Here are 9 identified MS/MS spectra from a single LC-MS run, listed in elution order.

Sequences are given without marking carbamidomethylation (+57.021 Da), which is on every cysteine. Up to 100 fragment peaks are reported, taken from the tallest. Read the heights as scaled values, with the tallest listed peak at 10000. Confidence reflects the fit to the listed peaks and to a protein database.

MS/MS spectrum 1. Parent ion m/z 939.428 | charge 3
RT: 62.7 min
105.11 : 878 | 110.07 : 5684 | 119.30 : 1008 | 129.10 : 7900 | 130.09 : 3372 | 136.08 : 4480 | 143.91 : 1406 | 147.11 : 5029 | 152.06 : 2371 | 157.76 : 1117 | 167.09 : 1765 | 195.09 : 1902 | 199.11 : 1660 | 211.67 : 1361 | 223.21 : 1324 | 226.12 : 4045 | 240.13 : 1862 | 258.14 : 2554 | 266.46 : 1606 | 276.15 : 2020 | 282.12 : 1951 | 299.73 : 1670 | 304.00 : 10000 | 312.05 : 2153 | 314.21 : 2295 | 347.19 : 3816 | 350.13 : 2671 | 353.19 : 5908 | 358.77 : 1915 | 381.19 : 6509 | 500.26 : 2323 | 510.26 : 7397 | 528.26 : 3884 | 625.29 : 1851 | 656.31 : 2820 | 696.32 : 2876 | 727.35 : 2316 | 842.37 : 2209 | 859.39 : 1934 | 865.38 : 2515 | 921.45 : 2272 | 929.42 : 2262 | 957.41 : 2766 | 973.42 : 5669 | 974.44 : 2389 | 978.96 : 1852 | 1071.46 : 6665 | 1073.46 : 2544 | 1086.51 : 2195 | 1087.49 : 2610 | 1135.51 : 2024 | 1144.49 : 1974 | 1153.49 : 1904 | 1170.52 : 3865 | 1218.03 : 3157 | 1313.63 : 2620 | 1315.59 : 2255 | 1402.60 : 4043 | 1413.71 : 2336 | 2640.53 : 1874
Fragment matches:
mz,ion
110.07,H immonium
129.10,y1-18
130.09,y1-17
136.08,Y immonium
147.11,y1
167.09,int. GH-28
195.09,int. GH
226.12,b3-18
258.14,y2-18
276.15,y2
347.19,y3
350.13,int. YAD
353.19,a4
381.19,b4
500.26,a5
510.26,y4
528.26,b5
625.29,y5
656.31,b6
696.32,y6
727.35,b7
842.37,b8
859.39,y7
929.42,y17^2+
957.41,b9
973.42,y8
1071.46,b11
1086.51,y9
1135.51,y21-17^2+
1144.49,b22-17^2+
1153.49,b12-17
1170.52,b12
1315.59,y11
1402.60,y12
First choice: VSGHFQADDGGVNKSNDINYADYAEK picked at isotope +2
ID confidence: 0.90
Lower-ranked matches: VSGHFQADDGGVN[Deamidated]KSNDINYADYAEK picked at isotope +1, 0.10
Mods: none | Matched intensity: 67% | Order not shown by the fragments: V1-H4, N13-K14, N16-D17

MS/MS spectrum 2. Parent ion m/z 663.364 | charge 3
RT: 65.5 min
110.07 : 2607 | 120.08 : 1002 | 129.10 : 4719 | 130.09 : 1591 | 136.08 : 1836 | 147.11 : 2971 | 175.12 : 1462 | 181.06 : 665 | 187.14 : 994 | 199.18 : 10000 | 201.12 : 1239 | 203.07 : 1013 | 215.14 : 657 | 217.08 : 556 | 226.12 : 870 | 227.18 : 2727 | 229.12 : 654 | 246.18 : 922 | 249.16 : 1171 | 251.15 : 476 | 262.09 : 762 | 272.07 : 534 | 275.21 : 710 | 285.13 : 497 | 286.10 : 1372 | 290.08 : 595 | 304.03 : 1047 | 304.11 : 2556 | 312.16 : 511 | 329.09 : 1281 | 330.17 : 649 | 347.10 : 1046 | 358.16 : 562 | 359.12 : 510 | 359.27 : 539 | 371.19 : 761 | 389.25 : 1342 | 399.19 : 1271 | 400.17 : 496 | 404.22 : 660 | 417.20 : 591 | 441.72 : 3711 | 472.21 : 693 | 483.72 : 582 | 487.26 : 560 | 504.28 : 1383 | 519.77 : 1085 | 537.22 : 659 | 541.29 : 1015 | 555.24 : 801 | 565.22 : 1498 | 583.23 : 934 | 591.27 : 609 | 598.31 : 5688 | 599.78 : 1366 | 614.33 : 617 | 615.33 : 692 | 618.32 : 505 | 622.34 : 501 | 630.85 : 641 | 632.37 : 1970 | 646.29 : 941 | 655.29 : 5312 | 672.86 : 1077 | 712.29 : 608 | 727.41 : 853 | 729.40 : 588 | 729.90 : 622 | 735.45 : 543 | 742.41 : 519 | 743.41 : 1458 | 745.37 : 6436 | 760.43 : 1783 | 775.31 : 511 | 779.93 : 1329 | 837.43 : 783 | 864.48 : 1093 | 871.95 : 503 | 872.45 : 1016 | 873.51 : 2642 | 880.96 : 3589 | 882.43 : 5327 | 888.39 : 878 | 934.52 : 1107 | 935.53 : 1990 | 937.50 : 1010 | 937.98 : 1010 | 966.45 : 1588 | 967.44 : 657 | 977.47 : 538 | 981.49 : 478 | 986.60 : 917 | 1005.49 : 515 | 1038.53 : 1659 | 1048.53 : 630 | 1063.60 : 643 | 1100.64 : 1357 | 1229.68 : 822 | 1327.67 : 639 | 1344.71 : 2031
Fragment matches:
mz,ion
129.10,y1-18
130.09,y1-17
147.11,y1
199.18,a2
227.18,b2
275.21,y2
286.10,int. SDT-18
304.11,int. SDT
312.16,int. DTI-18
330.17,int. DTI
359.12,int. DEN
389.25,y3
417.20,int. LSDT
472.21,int. IDEN
487.26,y4-17
504.28,y4
632.37,y5
672.86,y11^2+
729.40,y12^2+
729.90,y12^2+ 13C
742.41,b13^2+
743.41,y6-17
760.43,y6
779.93,y13^2+
871.95,y15-18^2+
872.45,y15-17^2+
873.51,y7
880.96,y15^2+
937.50,y16^2+
986.60,y8
1100.64,y9
1229.68,y10
1327.67,y11-17
1344.71,y11
First choice: ILSDTIDENLIQKDNKK picked at isotope +1
ID confidence: 0.99
Lower-ranked matches: none close
Mods: none | Matched intensity: 41% | Order not shown by the fragments: S3-D4

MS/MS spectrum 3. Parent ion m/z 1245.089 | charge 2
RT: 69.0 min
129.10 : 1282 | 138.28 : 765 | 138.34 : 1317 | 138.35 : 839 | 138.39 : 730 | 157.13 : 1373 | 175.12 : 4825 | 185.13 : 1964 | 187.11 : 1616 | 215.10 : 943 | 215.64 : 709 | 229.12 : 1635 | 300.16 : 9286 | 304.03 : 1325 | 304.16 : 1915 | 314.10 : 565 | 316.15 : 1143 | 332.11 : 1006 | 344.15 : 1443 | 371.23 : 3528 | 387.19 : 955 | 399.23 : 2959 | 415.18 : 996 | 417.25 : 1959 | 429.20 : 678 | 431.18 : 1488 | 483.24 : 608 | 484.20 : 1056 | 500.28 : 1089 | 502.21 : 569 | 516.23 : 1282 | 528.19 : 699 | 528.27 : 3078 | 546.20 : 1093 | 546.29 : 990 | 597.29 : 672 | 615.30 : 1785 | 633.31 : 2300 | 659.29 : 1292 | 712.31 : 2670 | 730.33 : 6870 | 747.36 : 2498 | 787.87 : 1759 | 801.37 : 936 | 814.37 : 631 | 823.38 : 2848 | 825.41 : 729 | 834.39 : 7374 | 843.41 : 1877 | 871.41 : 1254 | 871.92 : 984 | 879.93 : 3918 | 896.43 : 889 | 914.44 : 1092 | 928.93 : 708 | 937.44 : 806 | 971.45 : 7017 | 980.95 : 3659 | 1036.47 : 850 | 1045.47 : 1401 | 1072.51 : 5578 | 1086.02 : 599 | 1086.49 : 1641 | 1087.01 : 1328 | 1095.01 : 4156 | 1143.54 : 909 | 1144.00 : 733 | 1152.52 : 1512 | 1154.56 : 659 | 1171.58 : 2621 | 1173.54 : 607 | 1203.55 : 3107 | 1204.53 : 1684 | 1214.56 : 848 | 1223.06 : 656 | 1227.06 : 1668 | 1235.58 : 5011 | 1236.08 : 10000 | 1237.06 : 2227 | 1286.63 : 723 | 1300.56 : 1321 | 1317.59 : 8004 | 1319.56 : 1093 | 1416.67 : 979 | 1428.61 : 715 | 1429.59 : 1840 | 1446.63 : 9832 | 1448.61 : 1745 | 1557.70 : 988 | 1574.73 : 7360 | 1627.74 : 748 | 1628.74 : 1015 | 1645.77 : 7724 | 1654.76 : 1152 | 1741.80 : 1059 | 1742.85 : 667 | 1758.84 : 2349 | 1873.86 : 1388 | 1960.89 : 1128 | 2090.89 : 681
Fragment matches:
mz,ion
157.13,a2
175.12,y1
185.13,b2
187.11,int. DV-28
215.10,int. DV
229.12,int. LD
300.16,b3
304.16,y2
314.10,int. ESD-18
316.15,int. VES
332.11,int. ESD
344.15,int. DVE
371.23,a4
387.19,int. SDIA
399.23,b4
417.25,y3
431.18,int. DVES
528.27,b5
546.29,y4
597.29,b6-18
615.30,b6
633.31,y5
659.29,y11^2+
712.31,b7-18
730.33,b7
747.36,y6
787.87,y13^2+
814.37,y14-18^2+
823.38,y14^2+
825.41,b8-18
834.39,y7
843.41,b8
871.41,b16^2+
879.93,y15^2+
896.43,b9-18
914.44,b9
928.93,y16-17^2+
937.44,y16^2+
971.45,y8
980.95,y17^2+
1036.47,b19^2+
1045.47,y18^2+
1072.51,y9
1086.02,y19-18^2+
1086.49,y19-17^2+
1095.01,y19^2+
1144.00,y20-17^2+
1152.52,y20^2+
1154.56,b11-17
1171.58,b11
1203.55,y10
1235.58,precursor-18^2+
1236.08,precursor-17^2+
1300.56,y11-17
1317.59,y11
1416.67,b13
1428.61,y12-18
1429.59,y12-17
1446.63,y12
1557.70,y13-17
1574.73,y13
1627.74,y14-18
1628.74,y14-17
1645.77,y14
1654.76,b15
1741.80,b16
1758.84,y15
1873.86,y16
1960.89,y17
First choice: ALDVESDIAKENMTHSNSEIER picked at isotope +1
ID confidence: 0.99
Lower-ranked matches: none close
Mods: none | Matched intensity: 85% | Order not shown by the fragments: A1-L2

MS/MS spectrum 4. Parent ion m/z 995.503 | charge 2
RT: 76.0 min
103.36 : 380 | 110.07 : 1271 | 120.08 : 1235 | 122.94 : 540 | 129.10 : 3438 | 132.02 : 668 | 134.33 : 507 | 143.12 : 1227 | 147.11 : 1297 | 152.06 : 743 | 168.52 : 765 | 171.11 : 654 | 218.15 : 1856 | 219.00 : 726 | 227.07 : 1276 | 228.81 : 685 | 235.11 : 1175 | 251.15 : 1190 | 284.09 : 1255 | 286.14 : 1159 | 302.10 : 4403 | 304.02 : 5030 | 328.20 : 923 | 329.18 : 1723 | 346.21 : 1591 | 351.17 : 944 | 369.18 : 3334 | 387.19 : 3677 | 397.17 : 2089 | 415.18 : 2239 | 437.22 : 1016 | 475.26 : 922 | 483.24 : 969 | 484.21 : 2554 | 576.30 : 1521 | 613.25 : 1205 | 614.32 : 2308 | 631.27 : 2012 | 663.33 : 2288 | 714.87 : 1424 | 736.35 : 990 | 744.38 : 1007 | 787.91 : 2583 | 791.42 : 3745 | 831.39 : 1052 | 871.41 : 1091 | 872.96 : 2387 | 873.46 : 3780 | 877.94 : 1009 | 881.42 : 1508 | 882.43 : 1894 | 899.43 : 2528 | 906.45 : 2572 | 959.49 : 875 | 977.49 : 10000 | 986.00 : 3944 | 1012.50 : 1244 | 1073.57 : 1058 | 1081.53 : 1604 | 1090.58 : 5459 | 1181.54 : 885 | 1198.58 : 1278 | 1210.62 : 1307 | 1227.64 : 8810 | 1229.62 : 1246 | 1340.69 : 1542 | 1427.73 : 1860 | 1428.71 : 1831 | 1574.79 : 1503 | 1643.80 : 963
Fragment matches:
mz,ion
110.07,H immonium
120.08,F immonium
129.10,y1-18
143.12,int. GI-28
147.11,y1
171.11,int. GI
218.15,y2
227.07,b2-18
235.11,int. FS
251.15,int. IH
284.09,b3-18
286.14,int. N[Deamidated]GI
302.10,b3
328.20,y3-18
329.18,y3-17
346.21,y3
387.19,a4
397.17,b4-18
415.18,b4
475.26,y4
576.30,y5
614.32,y11^2+
631.27,b6-18
663.33,y6
787.91,y14^2+
791.42,y7
872.96,y16^2+
873.46,y16^2+ 13C
881.42,b8-18
882.43,b8-18 13C
899.43,b8
906.45,y8
959.49,y9-18
977.49,y9
986.00,precursor-18^2+
1012.50,b9
1073.57,y10-17
1090.58,y10
1181.54,b11-17
1198.58,b11
1210.62,y11-17
1227.64,y11
1340.69,y12
1427.73,y13
1574.79,y14
1643.80,b15
First choice: EN[Deamidated]GIFSIHLADKSTEQAK picked at isotope +1
ID confidence: 0.90
Lower-ranked matches: none close
Mods: deamidation on N2 | Matched intensity: 77% | Order not shown by the fragments: E1-N2

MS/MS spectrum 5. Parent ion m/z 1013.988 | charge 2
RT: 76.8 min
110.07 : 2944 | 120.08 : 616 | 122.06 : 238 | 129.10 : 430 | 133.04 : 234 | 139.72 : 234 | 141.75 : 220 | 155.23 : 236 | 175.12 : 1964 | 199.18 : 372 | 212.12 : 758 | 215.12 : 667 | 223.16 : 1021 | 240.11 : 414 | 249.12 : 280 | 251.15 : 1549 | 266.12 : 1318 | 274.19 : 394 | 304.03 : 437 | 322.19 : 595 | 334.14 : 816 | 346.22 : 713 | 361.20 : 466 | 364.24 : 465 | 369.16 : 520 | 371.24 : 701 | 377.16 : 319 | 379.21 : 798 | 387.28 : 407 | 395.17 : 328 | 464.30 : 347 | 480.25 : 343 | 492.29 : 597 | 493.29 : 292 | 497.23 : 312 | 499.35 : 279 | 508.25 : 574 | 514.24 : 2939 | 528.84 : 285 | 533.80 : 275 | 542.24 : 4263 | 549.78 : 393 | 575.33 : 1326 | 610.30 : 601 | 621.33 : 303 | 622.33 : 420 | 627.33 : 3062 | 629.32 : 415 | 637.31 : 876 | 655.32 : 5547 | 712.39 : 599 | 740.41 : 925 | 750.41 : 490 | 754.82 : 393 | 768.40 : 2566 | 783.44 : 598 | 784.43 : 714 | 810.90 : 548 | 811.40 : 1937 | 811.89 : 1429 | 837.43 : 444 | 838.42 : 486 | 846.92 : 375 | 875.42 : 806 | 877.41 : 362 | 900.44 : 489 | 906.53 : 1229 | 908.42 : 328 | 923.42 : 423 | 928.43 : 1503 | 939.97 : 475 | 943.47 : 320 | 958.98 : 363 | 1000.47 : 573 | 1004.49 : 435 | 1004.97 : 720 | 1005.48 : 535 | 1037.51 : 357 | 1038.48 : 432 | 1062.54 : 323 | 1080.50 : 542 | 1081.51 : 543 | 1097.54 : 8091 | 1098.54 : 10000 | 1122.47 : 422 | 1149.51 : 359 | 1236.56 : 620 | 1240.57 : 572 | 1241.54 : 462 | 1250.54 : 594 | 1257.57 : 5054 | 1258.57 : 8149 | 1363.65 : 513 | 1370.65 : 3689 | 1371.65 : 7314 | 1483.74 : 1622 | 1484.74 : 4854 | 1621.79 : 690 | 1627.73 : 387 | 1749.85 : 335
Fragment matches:
mz,ion
110.07,H immonium
120.08,F immonium
133.04,C(cam) immonium
175.12,y1
249.12,a2
266.12,int. GAH
274.19,y2
322.19,int. AHL
334.14,b3
364.24,int. HLL
379.21,int. GAHL
387.28,y3
395.17,int. EGAH
514.24,a5
542.24,b5
575.33,y5
627.33,a6
637.31,b6-18
655.32,b6
712.39,y6
740.41,a7
750.41,b7-18
768.40,b7
783.44,y7
810.90,y14^2+
811.40,y14^2+ 13C
900.44,a8
928.43,b8
943.47,y8
1000.47,y9
1004.49,precursor-17^2+
1080.50,y10-17
1081.51,y10-17 13C
1097.54,y10
1098.54,y10 13C
1257.57,y11
1258.57,y11 13C
1370.65,y12
1371.65,y12 13C
1483.74,y13
1484.74,y13 13C
First choice: FEGAHLLCPGCAHGMIVR picked at isotope +2
ID confidence: 0.99
Lower-ranked matches: none close
Mods: only the fixed ones | Matched intensity: 75% | Order not shown by the fragments: F1-G3, G14-M15

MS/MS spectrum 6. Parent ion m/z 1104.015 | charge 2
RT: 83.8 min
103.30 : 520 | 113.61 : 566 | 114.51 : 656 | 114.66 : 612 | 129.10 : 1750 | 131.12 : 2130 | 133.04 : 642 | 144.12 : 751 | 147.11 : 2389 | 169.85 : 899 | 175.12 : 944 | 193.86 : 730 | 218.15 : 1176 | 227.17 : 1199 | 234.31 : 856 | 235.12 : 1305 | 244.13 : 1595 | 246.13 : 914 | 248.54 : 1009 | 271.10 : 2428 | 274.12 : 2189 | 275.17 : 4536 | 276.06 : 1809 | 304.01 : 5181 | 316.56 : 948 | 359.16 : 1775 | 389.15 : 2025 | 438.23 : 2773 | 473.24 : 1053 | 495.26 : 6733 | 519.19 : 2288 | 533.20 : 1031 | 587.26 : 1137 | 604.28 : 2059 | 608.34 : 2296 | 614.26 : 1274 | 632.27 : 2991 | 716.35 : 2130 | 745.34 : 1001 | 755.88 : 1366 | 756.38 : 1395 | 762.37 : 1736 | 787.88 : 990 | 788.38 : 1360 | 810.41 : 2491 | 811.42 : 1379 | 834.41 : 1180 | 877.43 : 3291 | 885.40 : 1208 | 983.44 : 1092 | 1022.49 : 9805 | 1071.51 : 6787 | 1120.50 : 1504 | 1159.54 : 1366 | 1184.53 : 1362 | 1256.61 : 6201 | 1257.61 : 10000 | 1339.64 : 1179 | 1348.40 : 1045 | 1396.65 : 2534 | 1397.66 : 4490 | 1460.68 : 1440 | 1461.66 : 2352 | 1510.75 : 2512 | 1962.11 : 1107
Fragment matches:
mz,ion
129.10,y1-18
133.04,C(cam) immonium
147.11,y1
218.15,y2
244.13,int. SGV
246.13,a2
274.12,b2
275.17,y3
359.16,int. DSGV
389.15,b3
438.23,y4
495.26,y5
533.20,b5
604.28,a6
608.34,y6
614.26,b6-18
632.27,b6
810.41,y8
1022.49,y10
1256.61,y12
1257.61,y12 13C
1339.64,y13-64
1460.68,y14
First choice: LCDSGVIGM[Oxidation]PHPDAMIGYGAK picked at isotope +2
ID confidence: 0.99
Lower-ranked matches: none close
Mods: oxidation on M9 | Matched intensity: 50% | Order not shown by the fragments: L1-C2, S4-G5, G8-M9, P10-H11, P12-D13, A14-M15

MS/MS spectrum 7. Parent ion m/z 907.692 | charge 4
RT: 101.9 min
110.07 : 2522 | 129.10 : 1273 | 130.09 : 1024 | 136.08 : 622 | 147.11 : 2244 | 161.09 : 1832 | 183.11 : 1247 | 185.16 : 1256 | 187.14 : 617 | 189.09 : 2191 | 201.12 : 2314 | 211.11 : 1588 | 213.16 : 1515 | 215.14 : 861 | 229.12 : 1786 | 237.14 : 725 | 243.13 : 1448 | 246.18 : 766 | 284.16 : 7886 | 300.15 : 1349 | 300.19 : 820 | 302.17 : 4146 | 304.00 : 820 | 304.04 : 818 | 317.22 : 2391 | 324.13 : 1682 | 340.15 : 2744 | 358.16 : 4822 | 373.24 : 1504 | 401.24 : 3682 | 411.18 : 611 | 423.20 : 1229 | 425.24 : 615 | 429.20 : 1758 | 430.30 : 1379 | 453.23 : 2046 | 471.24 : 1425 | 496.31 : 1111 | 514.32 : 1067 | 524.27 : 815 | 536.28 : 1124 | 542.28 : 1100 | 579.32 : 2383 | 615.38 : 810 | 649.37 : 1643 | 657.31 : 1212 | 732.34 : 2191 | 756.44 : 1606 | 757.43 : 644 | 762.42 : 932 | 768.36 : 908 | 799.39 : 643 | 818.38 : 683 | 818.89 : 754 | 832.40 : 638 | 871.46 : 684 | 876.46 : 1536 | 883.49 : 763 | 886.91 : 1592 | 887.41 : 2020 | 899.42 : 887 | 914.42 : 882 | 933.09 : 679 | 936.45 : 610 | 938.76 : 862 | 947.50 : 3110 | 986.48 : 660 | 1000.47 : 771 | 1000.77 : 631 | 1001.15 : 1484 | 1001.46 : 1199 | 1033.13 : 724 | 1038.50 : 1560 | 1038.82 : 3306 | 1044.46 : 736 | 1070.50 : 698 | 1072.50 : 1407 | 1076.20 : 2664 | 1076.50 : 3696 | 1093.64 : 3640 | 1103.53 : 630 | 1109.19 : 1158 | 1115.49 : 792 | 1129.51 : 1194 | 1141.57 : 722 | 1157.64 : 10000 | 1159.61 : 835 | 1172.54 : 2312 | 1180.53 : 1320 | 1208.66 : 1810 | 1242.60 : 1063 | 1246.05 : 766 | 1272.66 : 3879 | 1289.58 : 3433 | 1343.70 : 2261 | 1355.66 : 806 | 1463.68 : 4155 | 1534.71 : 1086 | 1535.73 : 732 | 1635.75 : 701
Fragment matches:
mz,ion
110.07,H immonium
129.10,y1-18
130.09,y1-17
136.08,Y immonium
147.11,y1
161.09,a2
189.09,b2
284.16,b3-18
300.15,int. LGE
300.19,y3-17
302.17,b3
317.22,y3
324.13,int. GEH
373.24,a4
401.24,b4
423.20,int. GEHV
430.30,y4
496.31,b5-18
514.32,b5
732.34,y13^2+
756.44,y6
818.38,y15^2+
818.89,y15^2+ 13C
871.46,y7
886.91,y16^2+
887.41,y16^2+ 13C
936.45,y17^2+
938.76,y27^3+
986.48,y8
1000.47,y19^2+
1000.77,y29^3+
1038.50,y30^3+
1072.50,y21^2+
1076.20,y31^3+
1109.19,y32^3+
1172.54,y10
1180.53,y23^2+
1246.05,y24^2+
1289.58,y25^2+
1463.68,y13
1534.71,y14
1635.75,y15
First choice: TSLVILGEHVSMSEGSGAVHTAPGHGEDDYYIGLK picked at isotope +1
ID confidence: 0.99
Lower-ranked matches: none close
Mods: none | Matched intensity: 45% | Order not shown by the fragments: T1-S2, G7-E8, H9-V10, S13-E14, G15-S16, G17-A18, P23-H25, G26-E27, G33-L34

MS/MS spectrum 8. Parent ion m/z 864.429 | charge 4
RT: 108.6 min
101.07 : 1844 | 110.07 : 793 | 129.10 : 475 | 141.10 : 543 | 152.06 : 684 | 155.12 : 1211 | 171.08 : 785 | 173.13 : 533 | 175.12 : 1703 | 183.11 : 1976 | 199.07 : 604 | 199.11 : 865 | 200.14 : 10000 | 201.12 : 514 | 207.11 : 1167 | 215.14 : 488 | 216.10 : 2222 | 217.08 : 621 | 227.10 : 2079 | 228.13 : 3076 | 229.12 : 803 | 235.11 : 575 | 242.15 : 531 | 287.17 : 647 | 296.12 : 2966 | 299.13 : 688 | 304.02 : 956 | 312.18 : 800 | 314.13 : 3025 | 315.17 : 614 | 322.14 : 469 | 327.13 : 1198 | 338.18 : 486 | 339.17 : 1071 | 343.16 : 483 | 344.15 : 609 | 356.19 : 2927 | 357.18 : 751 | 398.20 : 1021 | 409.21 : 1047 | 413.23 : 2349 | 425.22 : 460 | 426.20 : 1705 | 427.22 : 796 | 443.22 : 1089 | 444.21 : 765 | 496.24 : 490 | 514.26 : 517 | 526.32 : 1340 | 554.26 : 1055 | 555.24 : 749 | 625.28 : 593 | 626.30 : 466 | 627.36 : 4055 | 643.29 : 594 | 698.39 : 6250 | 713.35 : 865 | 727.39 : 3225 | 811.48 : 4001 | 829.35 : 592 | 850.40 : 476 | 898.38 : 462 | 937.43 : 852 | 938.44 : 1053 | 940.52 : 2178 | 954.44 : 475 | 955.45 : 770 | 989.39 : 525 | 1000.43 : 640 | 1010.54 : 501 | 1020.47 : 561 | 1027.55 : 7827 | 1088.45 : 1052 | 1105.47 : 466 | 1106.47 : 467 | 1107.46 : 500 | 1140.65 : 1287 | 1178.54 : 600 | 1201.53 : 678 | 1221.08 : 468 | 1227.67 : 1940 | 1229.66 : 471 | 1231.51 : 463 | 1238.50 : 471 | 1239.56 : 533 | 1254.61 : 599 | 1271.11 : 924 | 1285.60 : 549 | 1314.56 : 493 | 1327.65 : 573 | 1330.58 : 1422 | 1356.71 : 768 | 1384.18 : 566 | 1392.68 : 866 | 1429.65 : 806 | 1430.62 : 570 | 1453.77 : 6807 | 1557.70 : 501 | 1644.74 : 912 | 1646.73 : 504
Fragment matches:
mz,ion
101.07,Q immonium
110.07,H immonium
173.13,int. SI-28
175.12,y1
183.11,int. SI-18
199.07,int. ES-18
199.11,int. PE-28
200.14,a2
201.12,int. SI
215.14,int. IT
216.10,int. QS
217.08,int. ES
227.10,int. PE
228.13,b2
242.15,int. LQ
296.12,int. PES-18
314.13,int. PES
338.18,b3-18
339.17,b3-17
356.19,b3
413.23,y3
425.22,b4-18
426.20,b4-17
443.22,b4
554.26,b6-17
627.36,y5
643.29,int. PESISE
698.39,y6
727.39,y13^2+
811.48,y7
940.52,y8
1027.55,y9
1140.65,y10
1227.67,y11
1271.11,y22^2+
1327.65,y23^2+
1356.71,y12
1453.77,y13
First choice: NLQSGAVEITAQNHNYCVPESISEIATITHR picked at isotope +2
ID confidence: 0.98
Lower-ranked matches: none close
Mods: only the fixed ones | Matched intensity: 67% | Order not shown by the fragments: N1-L2, G5-E8, T10-V18, T27-I28, T29-H30

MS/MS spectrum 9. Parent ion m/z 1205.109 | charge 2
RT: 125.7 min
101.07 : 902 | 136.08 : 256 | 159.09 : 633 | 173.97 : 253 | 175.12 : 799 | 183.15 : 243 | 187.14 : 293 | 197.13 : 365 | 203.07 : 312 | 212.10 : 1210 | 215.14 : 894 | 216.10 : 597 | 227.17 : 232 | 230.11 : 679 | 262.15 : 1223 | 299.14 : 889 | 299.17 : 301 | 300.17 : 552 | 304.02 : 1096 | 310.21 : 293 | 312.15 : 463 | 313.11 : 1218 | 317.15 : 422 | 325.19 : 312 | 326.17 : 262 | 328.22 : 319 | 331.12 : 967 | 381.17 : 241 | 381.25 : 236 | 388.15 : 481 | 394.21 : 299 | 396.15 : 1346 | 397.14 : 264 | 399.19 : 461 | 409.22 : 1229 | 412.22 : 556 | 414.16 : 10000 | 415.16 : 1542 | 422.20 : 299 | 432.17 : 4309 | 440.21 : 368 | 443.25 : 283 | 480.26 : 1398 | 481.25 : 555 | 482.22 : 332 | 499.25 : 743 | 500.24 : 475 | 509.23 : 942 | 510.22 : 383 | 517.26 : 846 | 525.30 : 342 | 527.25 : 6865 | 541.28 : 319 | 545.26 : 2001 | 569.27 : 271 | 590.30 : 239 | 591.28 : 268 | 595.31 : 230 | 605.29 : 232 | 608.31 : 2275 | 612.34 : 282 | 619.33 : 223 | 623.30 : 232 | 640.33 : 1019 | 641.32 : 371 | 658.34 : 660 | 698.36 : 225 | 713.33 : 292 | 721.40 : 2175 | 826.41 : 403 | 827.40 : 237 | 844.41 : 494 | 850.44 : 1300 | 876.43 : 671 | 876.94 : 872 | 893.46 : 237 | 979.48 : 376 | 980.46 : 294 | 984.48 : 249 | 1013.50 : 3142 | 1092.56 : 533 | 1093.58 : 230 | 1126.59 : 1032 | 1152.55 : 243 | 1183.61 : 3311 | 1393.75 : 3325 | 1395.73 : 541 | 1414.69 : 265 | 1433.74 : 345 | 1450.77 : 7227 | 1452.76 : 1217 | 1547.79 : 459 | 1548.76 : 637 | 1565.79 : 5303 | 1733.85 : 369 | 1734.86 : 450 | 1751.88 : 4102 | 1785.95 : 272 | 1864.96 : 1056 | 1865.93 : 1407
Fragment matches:
mz,ion
101.07,Q immonium
136.08,Y immonium
159.09,W immonium
175.12,y1
187.14,int. TI-28
197.13,int. TI-18
203.07,b2
212.10,int. QT-18
215.14,int. TI
216.10,int. SQ
227.17,int. II
230.11,int. QT
262.15,y2
299.14,int. SQT-18
300.17,int. IW
310.21,int. TII-18
313.11,b3-18
317.15,int. SQT
325.19,int. GPLG
328.22,int. TII
331.12,b3
381.25,int. PLGI
409.22,y3
414.16,b4-18
432.17,b4
480.26,y4
517.26,a5
527.25,b5-18
545.26,b5
590.30,y5-18
591.28,y5-17
608.31,y5
640.33,b6-18
641.32,b6-17
658.34,b6
721.40,y6
826.41,b7-18
827.40,b7-17
850.44,y7
876.43,y15^2+
876.94,y15^2+ 13C
1013.50,y8
1126.59,y9
1183.61,y10
1393.75,y12
1433.74,y13-17
1450.77,y13
1547.79,y14-18
1548.76,y14-17
1565.79,y14
1733.85,y15-18
1734.86,y15-17
1751.88,y15
1864.96,y16
First choice: DSQTIIWN[Deamidated]GPLGIYEIQAFSR
ID confidence: 0.90
Lower-ranked matches: none close
Mods: deamidation on N8 | Matched intensity: 79% | Order not shown by the fragments: D1-S2, P10-L11

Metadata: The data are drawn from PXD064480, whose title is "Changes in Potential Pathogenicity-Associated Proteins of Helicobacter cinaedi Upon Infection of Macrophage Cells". Species sampled: Helicobacter cinaedi CCUG 18818 = ATCC BAA-847. Experimental condition: strain: ATCC BAA-847. Proteolytic enzyme: trypsin. Recorded on Q Exactive HF.